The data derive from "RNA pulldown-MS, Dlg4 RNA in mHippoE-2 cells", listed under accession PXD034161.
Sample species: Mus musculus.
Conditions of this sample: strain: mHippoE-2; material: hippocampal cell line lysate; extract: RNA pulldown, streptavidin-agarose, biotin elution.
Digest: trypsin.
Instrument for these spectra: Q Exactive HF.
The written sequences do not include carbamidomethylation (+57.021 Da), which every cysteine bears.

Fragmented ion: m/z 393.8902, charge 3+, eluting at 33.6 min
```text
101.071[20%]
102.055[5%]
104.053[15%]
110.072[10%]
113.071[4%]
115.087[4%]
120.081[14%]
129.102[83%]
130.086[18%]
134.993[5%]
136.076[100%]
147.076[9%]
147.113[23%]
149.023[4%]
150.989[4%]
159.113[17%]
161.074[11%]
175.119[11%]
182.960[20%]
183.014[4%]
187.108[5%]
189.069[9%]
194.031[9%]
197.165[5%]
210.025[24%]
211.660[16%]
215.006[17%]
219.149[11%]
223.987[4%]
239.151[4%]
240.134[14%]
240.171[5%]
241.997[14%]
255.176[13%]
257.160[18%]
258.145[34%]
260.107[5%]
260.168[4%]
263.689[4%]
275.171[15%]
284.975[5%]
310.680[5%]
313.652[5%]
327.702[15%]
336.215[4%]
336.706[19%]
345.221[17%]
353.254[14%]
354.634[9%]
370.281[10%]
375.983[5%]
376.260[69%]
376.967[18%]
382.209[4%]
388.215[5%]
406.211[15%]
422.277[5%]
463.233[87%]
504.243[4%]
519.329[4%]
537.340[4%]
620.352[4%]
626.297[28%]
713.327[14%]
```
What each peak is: 147.113 is y1, 275.171 is y2, 406.211 is y3, 463.233 is y4, 626.297 is y5, 313.652 is y5++, 713.327 is y6, 129.102 is b2++, 370.281 is b3, 130.086 is y1-NH3, 257.160 is y2-H2O, 258.145 is y2-NH3, 240.171 is b2-NH3, 353.254 is b3-NH3, 537.340 is b5-NH3, 388.215 is prec-NH3+++, 161.074 is int(GM-CO), 189.069 is int(GM), 260.107 is int(MQ), 101.071 is Q immonium, 104.053 is M immonium, 136.076 is Y immonium
Proposed sequence: KKLPSYGMQK
How sure: 0.99
Backbone bonds with an ion: 8 of 9
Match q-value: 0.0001
Order not shown by the fragments: none